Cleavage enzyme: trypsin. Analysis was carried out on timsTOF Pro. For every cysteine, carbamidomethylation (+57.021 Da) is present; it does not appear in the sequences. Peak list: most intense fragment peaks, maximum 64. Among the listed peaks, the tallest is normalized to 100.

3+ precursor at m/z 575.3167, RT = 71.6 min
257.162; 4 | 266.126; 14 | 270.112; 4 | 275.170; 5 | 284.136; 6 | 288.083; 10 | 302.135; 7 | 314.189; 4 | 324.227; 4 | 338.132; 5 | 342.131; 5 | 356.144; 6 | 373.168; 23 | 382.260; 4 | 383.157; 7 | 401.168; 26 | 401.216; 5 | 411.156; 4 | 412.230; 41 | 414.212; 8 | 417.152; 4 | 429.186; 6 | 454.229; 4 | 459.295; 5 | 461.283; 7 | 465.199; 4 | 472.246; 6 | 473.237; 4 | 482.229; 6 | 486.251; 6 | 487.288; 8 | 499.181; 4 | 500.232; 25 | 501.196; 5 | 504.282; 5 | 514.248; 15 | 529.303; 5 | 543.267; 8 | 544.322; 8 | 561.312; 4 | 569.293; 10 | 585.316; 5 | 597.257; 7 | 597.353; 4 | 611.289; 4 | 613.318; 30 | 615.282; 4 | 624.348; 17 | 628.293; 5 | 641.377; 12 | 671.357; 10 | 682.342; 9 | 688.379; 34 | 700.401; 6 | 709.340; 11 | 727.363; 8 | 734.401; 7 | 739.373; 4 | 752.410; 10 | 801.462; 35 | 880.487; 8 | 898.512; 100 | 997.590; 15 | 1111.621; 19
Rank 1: LDGDLVNVPLLYHQK
Probability correct: 99%
Modifications: none
Calculated mass: 1722.9305 Da
Error: -1.3 ppm
Intensity explained: 65%
Bond coverage: 9 of 14
Protein: Serpin peptidase inhibitor, clade G (C1 inhibitor), member 1 (serping1, A0A8C9Z060)
Position in protein: 401-415
Precursor neutral mass: 1722.928 Da
Order not fixed by the main ion series: L1-D4, L11-Y12, Q14-K15
Interpreted peaks: y2-H2O 257.162, internal-HQ 266.126, y2 275.170, internal-DGD 288.083, internal-PLL 324.227, a4 373.168, b4-H2O 383.157, b4 401.168, y3 412.230, internal-LYH 414.212, internal-YHQ 429.186, internal-PLLY 487.288, b5 514.248, b6 613.318, internal-PLLYH 624.348, y5-NH3 671.357, y5 688.379, b7-H2O 709.340, b7 727.363, internal-PLLYHQ 752.410, y6 801.462, y7 898.512, y8 997.590, y9 1111.621